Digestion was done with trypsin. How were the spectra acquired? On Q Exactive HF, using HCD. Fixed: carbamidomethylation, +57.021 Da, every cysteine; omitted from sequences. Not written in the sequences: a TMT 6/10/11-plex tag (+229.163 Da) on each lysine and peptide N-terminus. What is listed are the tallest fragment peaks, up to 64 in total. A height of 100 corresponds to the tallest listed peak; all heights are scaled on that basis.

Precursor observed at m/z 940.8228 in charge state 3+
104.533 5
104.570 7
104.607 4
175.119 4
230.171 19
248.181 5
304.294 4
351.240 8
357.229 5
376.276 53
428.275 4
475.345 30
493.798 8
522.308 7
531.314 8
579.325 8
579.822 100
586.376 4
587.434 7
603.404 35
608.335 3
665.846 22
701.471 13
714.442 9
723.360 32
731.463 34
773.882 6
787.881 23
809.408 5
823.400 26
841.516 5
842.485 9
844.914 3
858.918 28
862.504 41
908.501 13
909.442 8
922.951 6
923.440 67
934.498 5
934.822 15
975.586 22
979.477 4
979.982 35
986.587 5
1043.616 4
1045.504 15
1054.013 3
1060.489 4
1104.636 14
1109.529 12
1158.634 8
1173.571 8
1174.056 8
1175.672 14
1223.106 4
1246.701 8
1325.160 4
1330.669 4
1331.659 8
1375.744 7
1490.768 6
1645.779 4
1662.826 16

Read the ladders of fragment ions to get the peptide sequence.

A precursor at m/z 940.8228 with charge 3+ means a neutral mass of 2819.447 Da.

Here is the y series, read from the C-terminus and starting from water plus a proton (19.018):
y1 376.276: +357.258 = K(+229.16)
y2 475.345: +99.069 = V
y3 603.404: +128.059 = Q
y4 731.463: +128.059 = Q
y5 862.504: +131.041 = M
y6 975.586: +113.082 = L/I
y7 1104.636: +129.050 = E
y8 1175.672: +71.036 = A
y9 1246.701: +71.029 = A
y10 1375.744: +129.043 = E
y11 1490.768: +115.024 = D
y13 1662.826: +172.058 = perhaps D + G (order unknown)
Remainder from the last y ion to MH+: 1157.63 = a stretch that the mass alone does not identify

b series (read from the N-terminus; start 1.007, a proton):
b1 587.434: +586.427 = K(+229.16) with the terminal +229.16
b2 701.471: +114.037 = N
b? 986.587: +285.116 = a stretch that the mass alone does not identify
b? 1043.616: +57.029 = G
b? 1158.634: +115.018 = tentatively D
b? 1645.779: +487.145 = a stretch that the mass alone does not identify

Reading, N- to C-terminus: KN<285.116>G<115.018><172.058>DEAAELMQQVK (unresolved stretches are given as masses). L = Leu or Ile.

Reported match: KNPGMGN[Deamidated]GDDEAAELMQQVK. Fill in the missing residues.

PGM weighs 285.115, for the gap of 285.116.
N[Deamidated] weighs 115.027, for the gap of 115.018.
GD weighs 172.048, for the gap of 172.058.
Total: 2819.440 Da calculated, 2819.447 Da from the precursor.

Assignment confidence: confident, 99%
Annotation: 376.276 y1 | 475.345 y2 | 603.404 y3 | 731.463 y4 | 862.504 y5 | 975.586 y6 | 1104.636 y7 | 1175.672 y8 | 1246.701 y9 | 1375.744 y10 | 1490.768 y11 | 1662.826 y13 | 1060.489 y18++ | 587.434 b1 | 701.471 b2 | 351.240 b2++ | 428.275 b4++ | 986.587 b5 | 493.798 b5++ | 1043.616 b6 | 522.308 b6++ | 1158.634 b7 | 579.822 b7++ | 608.335 b8++ | 665.846 b9++ | 723.360 b10++ | 787.881 b11++ | 1645.779 b12 | 823.400 b12++ | 858.918 b13++ | 923.440 b14++ | 979.982 b15++ | 1045.504 b16++ | 1109.529 b17++ | 1173.571 b18++ | 1223.106 b19++ | 586.376 y3-NH3 | 714.442 y4-NH3 | 934.822 precursor-H2O+++ | 230.171 cleaved tag